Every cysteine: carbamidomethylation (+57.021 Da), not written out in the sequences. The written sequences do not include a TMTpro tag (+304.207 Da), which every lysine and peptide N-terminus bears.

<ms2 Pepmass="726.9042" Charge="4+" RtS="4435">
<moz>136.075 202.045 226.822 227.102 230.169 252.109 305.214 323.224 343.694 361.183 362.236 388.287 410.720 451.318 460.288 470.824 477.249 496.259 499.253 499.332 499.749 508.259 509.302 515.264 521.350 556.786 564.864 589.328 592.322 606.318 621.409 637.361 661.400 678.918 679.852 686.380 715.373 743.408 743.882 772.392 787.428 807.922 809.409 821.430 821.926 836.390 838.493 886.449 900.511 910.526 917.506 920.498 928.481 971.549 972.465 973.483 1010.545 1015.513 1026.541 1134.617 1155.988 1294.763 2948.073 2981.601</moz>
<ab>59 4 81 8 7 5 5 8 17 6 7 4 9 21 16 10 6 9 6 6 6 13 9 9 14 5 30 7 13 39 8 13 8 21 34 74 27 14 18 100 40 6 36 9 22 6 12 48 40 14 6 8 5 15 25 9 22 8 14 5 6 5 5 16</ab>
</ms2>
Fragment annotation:
| m/z | ion |
|---|---|
| 451.318 | y1 |
| 470.824 | y3²⁺ |
| 521.350 | y4²⁺ |
| 564.864 | y5²⁺ |
| 621.409 | y6²⁺ |
| 678.918 | y7²⁺ |
| 838.493 | y10²⁺ |
| 910.526 | y12²⁺ |
| 1134.617 | y16²⁺ |
| 362.236 | b1 |
| 509.302 | b2 |
| 637.361 | b3 |
| 809.409 | b5 |
| 972.465 | b6 |
| 136.075 | immonium Y |
| 305.214 | intact tag |
Best match: GFQN(+0.98)GYLGSGYVDLSTGKK
How sure: 0.95
Formula: C113[13C]21H209N25[15N]6O39
Theoretical neutral mass: 2903.5851 Da
Precursor error: +0.9 ppm
Cleavages seen: 13 of 18
Protein match: Uncharacterized protein (Bd3440, Q6MHU6)
Residues: 313-331
Order not shown by the fragments: N4-G5, G8-S9, G10-V12, G17-K18

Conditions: enzyme=trypsin. Instrument: Orbitrap Fusion Lumos.